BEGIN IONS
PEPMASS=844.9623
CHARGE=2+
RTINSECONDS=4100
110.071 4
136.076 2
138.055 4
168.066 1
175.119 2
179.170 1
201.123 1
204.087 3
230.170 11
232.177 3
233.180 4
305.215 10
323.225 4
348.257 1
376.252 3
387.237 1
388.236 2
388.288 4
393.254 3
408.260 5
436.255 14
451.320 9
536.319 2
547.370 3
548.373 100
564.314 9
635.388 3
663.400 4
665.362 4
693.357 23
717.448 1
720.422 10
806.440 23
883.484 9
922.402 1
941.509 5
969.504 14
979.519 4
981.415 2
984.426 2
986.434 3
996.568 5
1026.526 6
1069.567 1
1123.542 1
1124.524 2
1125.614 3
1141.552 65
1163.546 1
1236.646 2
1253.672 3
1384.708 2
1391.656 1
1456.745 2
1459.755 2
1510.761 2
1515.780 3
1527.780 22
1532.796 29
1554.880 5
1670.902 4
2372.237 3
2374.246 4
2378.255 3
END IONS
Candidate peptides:
#1 (tmtpro)-MQELYGDPK(tmtpro) (confident, 99%)
Formula: C63[13C]14H123N13[15N]4O22S | Monoisotopic mass: 1687.9100 Da | Backbone bonds with an ion: 8 of 8 | Protein: 17S U2 SnRNP complex component HTATSF1 (Htatsf1, A6KSQ2) | Position in protein: 18-26 | Organism: Rattus norvegicus
Peaks accounted for:
- 136.08: immonium Y
- 305.22: intact tag
- 408.26: a1
- 436.26: b1
- 451.32: y1
- 536.32: a2
- 548.37: y2
- 564.31: b2
- 663.40: y3
- 665.36: a3
- 693.36: b3
- 720.42: y4
- 806.44: b4
- 883.48: y5
- 941.51: a5
- 969.50: b5
- 996.57: y6
- 1026.53: b6
- 1123.54: b7-H2O
- 1124.52: b7-NH3
- 1125.61: y7
- 1141.55: b7
- 1236.65: y8-NH3
- 1253.67: y8

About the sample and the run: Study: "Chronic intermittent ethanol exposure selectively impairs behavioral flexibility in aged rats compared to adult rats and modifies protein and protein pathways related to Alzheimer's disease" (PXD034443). The sample was obtained from Rattus norvegicus. Sample conditions: material: hippocampus; time: young adult (8 weeks old at start); tmt mix: ethanol gavage and water gavage rats; fraction: 1. The proteins had been digested by trypsin. Instrument of acquisition: Q Exactive HF.